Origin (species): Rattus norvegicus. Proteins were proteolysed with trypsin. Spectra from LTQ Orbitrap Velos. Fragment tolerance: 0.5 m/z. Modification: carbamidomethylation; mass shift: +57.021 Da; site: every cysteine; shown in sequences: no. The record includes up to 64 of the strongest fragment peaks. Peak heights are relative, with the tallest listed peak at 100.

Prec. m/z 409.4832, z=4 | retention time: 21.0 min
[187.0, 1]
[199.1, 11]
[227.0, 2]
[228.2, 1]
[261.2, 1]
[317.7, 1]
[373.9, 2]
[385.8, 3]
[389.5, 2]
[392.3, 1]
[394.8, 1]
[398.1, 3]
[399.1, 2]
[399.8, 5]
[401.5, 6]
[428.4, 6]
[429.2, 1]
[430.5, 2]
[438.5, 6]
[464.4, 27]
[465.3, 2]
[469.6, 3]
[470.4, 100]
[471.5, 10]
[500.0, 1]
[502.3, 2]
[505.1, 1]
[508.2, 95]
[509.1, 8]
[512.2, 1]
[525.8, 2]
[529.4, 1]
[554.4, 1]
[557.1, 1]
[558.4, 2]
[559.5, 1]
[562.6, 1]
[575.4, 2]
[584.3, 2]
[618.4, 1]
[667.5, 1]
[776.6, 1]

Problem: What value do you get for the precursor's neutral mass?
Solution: That works out to 1633.904 Da: (m/z − 1.00728) × 4.

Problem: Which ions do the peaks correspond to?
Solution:
373.9  y7²⁺
438.5  y8²⁺ +E
470.4  y12³⁺
508.2  y13³⁺ +I
464.4  y12-H2O³⁺
199.1  a2

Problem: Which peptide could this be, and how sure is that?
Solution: IIELYKEAGISKDR 0.98